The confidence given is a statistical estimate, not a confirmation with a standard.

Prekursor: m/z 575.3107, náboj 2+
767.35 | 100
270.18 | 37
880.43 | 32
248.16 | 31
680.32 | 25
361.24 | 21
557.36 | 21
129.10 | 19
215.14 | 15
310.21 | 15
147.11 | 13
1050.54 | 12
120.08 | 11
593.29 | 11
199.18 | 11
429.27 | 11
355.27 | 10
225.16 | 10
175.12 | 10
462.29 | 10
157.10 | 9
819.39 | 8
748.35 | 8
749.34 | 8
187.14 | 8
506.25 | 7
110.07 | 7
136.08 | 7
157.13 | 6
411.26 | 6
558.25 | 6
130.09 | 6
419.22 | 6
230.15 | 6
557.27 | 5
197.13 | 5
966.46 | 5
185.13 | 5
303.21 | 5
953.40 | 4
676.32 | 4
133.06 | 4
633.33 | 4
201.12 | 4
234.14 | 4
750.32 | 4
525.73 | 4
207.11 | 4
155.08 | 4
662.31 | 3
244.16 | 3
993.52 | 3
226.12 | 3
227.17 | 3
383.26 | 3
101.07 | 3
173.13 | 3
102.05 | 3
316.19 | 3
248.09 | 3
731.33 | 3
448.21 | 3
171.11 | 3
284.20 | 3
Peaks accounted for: 147.11 y1; 234.14 y2; 419.22 y4; 506.25 y5; 593.29 y6; 680.32 y7; 767.35 y8; 880.43 y9; 993.52 y10; 1050.54 y11; 157.10 b2; 270.18 b3; 383.26 b4; 130.09 y1-NH3; 662.31 y7-H2O; 749.34 y8-H2O; 750.32 y8-NH3; 129.10 a2; 355.27 a4; 171.11 int(GL); 173.13 int(IS-CO); 199.18 int(LI-CO); 201.12 int(IS); 227.17 int(LI); 284.20 int(GLI); 101.07 immonium Q
Best match: VGLISSSSGQSK, near certain
Mods: none
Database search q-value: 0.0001
Source protein: HNH nuclease domain-containing protein (VC_A0307, Q9KMM4)
Species: Vibrio cholerae
Measured neutral mass: 1148.607 Da

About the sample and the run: The biological material was derived from Vibrio cholerae O1 biovar El Tor str. N16961. Co-immunoprecipitation proteomics to identify proteins binding the small protein VcdP in Vibrio cholerae. Wild-type cells carrying an empty vector control or a SPA-tagged VcdP over-expression plasmid were pulled down with anti-FLAG antibody, in three replicates each. Sample details: material: cell lysate immunoprecipitate; genotype: wild type with SPA-tagged vcdP over-expression plasmid; treatment: anti-FLAG pull-down; medium: LB; time: mid-log phase. The proteins had been digested by trypsin. Fragment spectra were generated by HCD and measured on Q Exactive Plus.